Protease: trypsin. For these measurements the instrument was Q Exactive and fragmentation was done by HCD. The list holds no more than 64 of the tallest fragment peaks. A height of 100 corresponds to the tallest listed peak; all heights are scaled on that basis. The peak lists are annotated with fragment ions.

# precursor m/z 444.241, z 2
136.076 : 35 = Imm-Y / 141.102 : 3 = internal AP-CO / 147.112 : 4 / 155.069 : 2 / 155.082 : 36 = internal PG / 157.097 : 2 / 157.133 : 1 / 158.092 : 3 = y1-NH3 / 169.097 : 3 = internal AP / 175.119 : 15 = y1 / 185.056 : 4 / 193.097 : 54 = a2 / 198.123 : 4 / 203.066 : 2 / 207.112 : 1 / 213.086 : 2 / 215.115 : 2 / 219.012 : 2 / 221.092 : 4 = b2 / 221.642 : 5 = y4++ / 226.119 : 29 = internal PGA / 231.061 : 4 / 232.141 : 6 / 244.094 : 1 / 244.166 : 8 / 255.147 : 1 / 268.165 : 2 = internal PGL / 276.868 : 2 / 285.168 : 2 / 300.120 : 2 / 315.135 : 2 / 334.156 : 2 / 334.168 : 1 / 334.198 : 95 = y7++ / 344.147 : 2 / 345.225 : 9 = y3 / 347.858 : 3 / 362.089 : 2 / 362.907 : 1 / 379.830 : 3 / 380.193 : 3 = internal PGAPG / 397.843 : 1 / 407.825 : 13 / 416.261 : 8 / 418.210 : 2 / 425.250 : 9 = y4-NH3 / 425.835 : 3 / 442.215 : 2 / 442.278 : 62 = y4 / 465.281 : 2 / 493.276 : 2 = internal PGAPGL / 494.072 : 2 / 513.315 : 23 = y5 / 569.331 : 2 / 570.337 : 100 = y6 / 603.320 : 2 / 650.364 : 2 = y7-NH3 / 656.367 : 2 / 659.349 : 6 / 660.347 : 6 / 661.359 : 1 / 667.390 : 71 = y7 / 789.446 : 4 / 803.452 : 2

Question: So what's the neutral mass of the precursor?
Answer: It is 886.467 Da, since (m/z − 1.00728) × 2 gives that value.

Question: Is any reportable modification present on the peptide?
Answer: No modification to report.

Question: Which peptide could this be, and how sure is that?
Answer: GYPGAPGLR
Est. probability: 0.98

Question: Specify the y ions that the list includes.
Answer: y1, y3, y4, y5, y6 and y7.

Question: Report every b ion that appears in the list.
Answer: b2.

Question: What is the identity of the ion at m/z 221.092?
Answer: Peak at m/z 221.092, assigned b2: the first 2 residues (GY), charge 1+.

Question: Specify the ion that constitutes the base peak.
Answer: m/z 570.337 is identified as y6, representing the last 6 residues (GAPGLR), charge 1+.